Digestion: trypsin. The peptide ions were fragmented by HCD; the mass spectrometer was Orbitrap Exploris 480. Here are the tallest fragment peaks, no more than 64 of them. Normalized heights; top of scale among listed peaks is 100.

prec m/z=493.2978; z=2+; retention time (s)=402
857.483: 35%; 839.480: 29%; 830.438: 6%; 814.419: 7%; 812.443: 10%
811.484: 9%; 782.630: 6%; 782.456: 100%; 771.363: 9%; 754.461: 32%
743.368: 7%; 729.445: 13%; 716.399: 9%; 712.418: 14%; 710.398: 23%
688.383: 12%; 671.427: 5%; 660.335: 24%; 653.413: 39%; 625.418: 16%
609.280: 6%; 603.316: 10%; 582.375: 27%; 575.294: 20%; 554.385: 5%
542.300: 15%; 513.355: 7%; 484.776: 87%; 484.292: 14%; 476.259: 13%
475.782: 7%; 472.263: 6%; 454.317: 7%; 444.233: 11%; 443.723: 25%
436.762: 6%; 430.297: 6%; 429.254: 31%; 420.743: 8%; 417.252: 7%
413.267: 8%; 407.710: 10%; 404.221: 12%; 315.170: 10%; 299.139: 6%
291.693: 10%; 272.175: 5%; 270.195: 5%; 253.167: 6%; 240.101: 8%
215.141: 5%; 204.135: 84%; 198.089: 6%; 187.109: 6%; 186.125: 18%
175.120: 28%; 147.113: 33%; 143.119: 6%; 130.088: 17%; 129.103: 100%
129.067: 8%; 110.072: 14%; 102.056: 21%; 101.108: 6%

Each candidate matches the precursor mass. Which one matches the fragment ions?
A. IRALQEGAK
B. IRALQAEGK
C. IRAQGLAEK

The answer is IRALQAEGK, option B. b and y ions matched to peaks: 8 for A, 11 for B and 4 for C.

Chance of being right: 99%
Ion assignments: 101.108 is Imm-K, 102.056 is Imm-E, 129.103 is y1-H2O, 130.088 is y1-NH3, 147.113 is y1, 186.125 is y2-H2O, 187.109 is y2-NH3, 204.135 is y2, 253.167 is b2-NH3, 270.195 is b2, 291.693 is b5(2+), 315.170 is y3-H2O, 404.221 is y4, 454.317 is b4, 484.292 is precursor-H2O(2+), 554.385 is a5, 582.375 is b5, 625.418 is a6, 653.413 is b6, 716.399 is y7, 754.461 is a7, 782.456 is b7, 811.484 is a8, 839.480 is b8